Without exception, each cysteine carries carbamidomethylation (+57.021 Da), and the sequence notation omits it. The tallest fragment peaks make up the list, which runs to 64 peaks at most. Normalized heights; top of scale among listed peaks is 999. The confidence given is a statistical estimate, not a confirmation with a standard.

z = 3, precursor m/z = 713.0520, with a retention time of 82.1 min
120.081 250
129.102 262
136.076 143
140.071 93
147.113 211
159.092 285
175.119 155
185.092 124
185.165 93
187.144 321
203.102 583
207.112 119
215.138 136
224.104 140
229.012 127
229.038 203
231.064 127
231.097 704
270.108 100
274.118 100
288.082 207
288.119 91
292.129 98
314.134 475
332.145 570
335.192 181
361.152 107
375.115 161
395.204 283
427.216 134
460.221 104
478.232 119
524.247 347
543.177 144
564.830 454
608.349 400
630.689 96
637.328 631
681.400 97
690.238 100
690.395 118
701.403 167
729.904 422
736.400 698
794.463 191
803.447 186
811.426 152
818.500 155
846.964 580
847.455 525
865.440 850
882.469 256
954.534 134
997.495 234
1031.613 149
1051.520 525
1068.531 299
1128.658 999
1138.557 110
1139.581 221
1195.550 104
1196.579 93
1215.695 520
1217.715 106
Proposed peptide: TETISFGSVSPGGVKLEISTK
P(correct): 0.99
Modifications: none; Formula: C94H157N23O33; Monoisotopic mass: 2136.1314 Da; Precursor mass error: +1.3 ppm; Bonds covered: 13 of 20; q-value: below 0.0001; Species: Homo sapiens; Neutral mass: 2136.134 Da
Ions assigned: y1 147.113 | y3 335.192 | y6 690.395 | y7 818.500 | y10 1031.613 | y11 1128.658 | y11(2+) 564.830 | y12 1215.695 | y12(2+) 608.349 | y14(2+) 701.403 | y15(2+) 729.904 | y16(2+) 803.447 | y17(2+) 846.964 | b2 231.097 | b3 332.145 | y1-18 129.102 | y3-18(2+) 159.092 | b3-18 314.134 | b4-18 427.216 | a2 203.102 | internal SP 185.092 | internal TI-28 187.144 | internal TI 215.138 | internal SFG-18 274.118 | internal SFG 292.129 | F immonium 120.081
Probably co-isolated: DDGSWEVIEGYR, 2+, precursor 713.32. Ions: y1 175.119 | b3 288.082 | b4 375.115 | y3 395.204 | y4 524.247 | y5 637.328 | b6 690.238 | y6 736.400 | y7 865.440 | y8 1051.520 | y9 1138.557

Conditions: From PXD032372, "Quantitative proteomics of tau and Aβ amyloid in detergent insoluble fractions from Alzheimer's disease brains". Biological source: Homo sapiens. Sample conditions: material: frontal cortex; clinical group: Alzheimer's disease. Proteins were subjected to digestion with trypsin. The measurements used Orbitrap Eclipse as the mass spectrometer and HCD for fragmentation.